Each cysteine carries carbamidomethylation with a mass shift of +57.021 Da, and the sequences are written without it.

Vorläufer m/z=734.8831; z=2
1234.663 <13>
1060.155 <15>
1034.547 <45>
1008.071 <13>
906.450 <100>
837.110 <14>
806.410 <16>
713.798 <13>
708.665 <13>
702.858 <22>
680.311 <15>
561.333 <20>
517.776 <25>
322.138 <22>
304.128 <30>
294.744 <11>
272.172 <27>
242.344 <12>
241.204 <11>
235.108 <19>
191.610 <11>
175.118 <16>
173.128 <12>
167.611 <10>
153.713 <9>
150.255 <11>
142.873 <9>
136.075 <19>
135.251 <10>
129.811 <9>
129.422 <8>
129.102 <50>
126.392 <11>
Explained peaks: 906.45 y8, 1034.55 y9, 304.13 b3-H2O, 517.78 y9++, 322.14 b3, 561.33 y5, 136.08 imm. Y, 235.11 b2, 175.12 y1, 1234.66 y11
Call: YASIKTEDVSSIR
Reliability: 99%
Precursor error: -3.6 ppm | Explained intensity: 48% | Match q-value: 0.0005 | From protein: Hypothetical lipoprotein (Fjoh_0849, A5FLN3) | Residues: 77-89 | Stretches of unproven order: Y1-A2, T6-D8, V9-I12

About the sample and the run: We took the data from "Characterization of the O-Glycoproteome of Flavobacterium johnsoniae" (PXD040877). Organism of origin: Flavobacterium johnsoniae UW101. Experimental condition: strain: UW101; extract: SDS-PAGE gel bands, trypsin digest. Proteolysis was carried out with trypsin. Acquisition was done on Orbitrap Fusion Lumos.